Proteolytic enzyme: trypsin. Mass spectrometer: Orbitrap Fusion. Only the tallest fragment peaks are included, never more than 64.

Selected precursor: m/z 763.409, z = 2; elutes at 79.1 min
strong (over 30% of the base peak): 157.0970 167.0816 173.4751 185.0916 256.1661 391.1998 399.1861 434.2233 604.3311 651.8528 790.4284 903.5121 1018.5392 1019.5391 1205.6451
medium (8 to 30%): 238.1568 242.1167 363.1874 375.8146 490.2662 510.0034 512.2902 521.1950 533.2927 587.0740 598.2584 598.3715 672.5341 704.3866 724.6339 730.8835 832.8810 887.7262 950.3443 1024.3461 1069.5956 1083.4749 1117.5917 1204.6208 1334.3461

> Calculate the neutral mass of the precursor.
1524.803 Da [(m/z − 1.00728) × 2].

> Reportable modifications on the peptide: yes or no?
Yes. What should be reported: cyclisation to pyroglutamate on the N-terminus.

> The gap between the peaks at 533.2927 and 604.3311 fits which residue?
Gap of 71.0384 observed, consistent with residue mass 71.0371 for alanine (A).

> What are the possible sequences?
[Gln->pyro-Glu]-QLPSVDISVAVATDK
Match confidence: high
Close rivals: none

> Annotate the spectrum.
363.1874	y(3)
434.2233	y(4)
533.2927	y(5)
604.3311	y(6)
790.4284	y(8)
903.5121	y(9)
1018.5392	y(10)
1117.5917	y(11)
391.1998	b(4)-H2O
490.2662	b(5)-H2O
399.1861	int. PSVD
1019.5391	y(10) M+1